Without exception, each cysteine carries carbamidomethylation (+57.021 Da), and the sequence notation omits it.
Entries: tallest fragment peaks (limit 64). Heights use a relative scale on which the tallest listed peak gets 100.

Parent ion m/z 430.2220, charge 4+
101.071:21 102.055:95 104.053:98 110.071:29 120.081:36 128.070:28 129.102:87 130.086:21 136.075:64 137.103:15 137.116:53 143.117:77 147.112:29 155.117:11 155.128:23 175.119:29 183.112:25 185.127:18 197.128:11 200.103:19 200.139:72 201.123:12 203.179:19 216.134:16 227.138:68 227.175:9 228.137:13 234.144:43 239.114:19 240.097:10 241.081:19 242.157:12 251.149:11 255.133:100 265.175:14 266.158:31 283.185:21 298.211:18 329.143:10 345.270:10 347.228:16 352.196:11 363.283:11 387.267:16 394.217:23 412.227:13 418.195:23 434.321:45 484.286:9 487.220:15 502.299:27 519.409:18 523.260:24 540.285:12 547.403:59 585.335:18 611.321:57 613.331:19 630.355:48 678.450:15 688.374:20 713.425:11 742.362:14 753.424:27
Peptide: [Delta:H(2)C(2)]-VEYSEEELKTHISK
Confidence: strong
Other contenders: -
Precursor mass error: +1.1 ppm
Explained intensity: 35%
Backbone bonds with an ion: 8 of 13
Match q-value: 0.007
What each peak is: imm(E) 102.055; imm(H) 110.071; y1-H2O+ 129.102; y1-NH3+ 130.086; imm(Y) 136.075; y1+ 147.112; y2-H2O+ 216.134; a2+ 227.138; y2+ 234.144; b2+ 255.133; y3+ 347.228; int(THI) 352.196; b3+ 418.195; y4+ 484.286; b4-H2O+ 487.220; y5+ 585.335; y6+ 713.425

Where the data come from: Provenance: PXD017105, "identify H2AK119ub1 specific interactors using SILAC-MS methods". Sample source (organism): Homo sapiens. Experimental condition: strain: HEK293T; material: nuclear extract pull-down; extract: mononucleosome pull-down, in-gel digest; bait: H2AK119ub1 mononucleosome and unmodified H2A mononucleosome mixed. Digestion: trypsin. Precursors were fragmented using HCD; instrument: Q Exactive.